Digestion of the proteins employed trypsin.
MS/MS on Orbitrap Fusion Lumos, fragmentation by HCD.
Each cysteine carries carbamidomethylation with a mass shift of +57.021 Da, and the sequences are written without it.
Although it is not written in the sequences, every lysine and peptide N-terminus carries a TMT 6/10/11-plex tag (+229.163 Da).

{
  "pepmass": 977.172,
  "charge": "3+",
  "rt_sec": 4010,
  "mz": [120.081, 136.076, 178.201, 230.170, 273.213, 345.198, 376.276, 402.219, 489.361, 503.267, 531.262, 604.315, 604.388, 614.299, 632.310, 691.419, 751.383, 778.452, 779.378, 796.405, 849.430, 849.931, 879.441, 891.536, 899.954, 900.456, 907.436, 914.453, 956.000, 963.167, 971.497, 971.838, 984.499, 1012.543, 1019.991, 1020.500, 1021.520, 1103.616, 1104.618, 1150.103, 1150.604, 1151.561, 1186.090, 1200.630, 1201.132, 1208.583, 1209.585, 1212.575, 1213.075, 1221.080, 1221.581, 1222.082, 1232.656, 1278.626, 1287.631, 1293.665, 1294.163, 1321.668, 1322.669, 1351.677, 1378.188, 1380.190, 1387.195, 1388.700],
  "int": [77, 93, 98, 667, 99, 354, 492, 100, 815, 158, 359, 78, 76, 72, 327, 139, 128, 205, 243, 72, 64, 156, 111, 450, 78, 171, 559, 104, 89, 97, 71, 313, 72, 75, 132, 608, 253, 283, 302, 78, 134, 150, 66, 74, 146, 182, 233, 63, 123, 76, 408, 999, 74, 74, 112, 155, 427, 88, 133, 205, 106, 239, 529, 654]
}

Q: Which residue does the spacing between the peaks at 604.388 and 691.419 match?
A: gap=87.031; residue=serine (S); residue mass=87.032

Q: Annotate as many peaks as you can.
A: 376.276 (y1), 489.361 (y2), 604.388 (y3), 691.419 (y4), 778.452 (y5), 891.536 (y6), 1103.616 (y8), 1232.656 (y9), 345.198 (b1), 402.219 (b2), 531.262 (b3), 632.310 (b4), 779.378 (b5), 907.436 (b6), 1151.561 (b8), 1208.583 (b9), 1321.668 (b10), 849.430 (b13++), 1019.991 (b16++), 1221.080 (b20++), 614.299 (b4-H2O), 1212.575 (b20-NH3++), 503.267 (a3), 604.315 (a4), 751.383 (a5), 879.441 (a6), 1293.665 (a10), 971.497 (parent-NH3+++), 120.081 (Imm-F), 136.076 (Imm-Y), 230.170 (cleaved tag), 1104.618 (y8 13C), 1209.585 (b9 13C), 1213.075 (b20-NH3++ 13C), 1322.669 (b10 13C)

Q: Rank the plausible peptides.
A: DGETFQLMGLYGREPDLSSDIK
ID confidence: confident, 99%
Close rivals: none